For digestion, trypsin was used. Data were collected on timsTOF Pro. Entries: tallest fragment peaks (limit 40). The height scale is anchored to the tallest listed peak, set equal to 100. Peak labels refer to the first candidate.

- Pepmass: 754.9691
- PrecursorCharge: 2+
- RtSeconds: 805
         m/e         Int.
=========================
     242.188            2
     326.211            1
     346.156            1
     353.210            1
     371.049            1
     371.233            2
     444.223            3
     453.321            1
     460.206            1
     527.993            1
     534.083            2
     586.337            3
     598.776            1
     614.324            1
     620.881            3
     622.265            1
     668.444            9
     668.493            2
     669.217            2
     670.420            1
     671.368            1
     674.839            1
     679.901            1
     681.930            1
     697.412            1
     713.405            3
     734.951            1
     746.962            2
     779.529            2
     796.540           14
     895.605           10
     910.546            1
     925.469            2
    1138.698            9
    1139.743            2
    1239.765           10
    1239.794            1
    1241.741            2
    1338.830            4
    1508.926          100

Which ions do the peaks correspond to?
y6 (668.444), y7 (796.540), y8 (895.605), y10 (1138.698), y11 (1239.765), y12 (1338.830), b3 (371.233), b5 (614.324), b6 (713.405), y6-NH3++ (326.211), y7-NH3 (779.529), a2 (242.188), a5 (586.337), precursor (1508.926), internal-VTGW (444.223)

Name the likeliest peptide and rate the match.
[Carbamidomethyl]-LVTGWVKPIIIGR, 90%

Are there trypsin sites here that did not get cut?
Zero.